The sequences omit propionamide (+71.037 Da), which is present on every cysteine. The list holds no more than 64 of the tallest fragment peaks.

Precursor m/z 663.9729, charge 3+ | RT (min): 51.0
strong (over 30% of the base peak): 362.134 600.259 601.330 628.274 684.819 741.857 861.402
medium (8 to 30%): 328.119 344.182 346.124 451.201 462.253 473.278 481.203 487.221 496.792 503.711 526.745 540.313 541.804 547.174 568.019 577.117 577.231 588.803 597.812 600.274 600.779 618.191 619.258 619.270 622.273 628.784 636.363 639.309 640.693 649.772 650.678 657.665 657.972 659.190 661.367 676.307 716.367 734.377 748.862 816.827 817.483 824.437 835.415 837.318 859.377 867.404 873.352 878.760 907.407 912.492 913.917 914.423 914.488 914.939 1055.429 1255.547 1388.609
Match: YSEEILGPLDHDDQCGK (prob. 90%)
Mods: only the fixed ones
Molecular formula: C84H128N22O32S
Calculated monoisotopic mass: 1988.8786 Da
Precursor error: +9.2 ppm
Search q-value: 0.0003
From protein: Plexin-A4 (PLXNA4, Q9HCM2)
Species: Homo sapiens
Marked peaks:
internal-SEE: 346.124
b3-H2O: 362.134
internal-LDHD: 481.203
y11-H2O^2+: 619.270
b5: 622.273
y11^2+: 628.274
precursor-H2O^3+: 657.972
b12-H2O^2+: 676.307
y12^2+: 684.819
y15-H2O^2+: 861.402
y7: 873.352
y16^2+: 913.917
y16^2+ isotope: 914.423
y11: 1255.547

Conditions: Sampled organism(s): Homo sapiens. Experimental condition: material: cerebral cortex; clinical group: Alzheimer disease; extract: sarkosyl-insoluble fraction. The proteins had been digested by trypsin. Acquisition instrument: timsTOF Pro.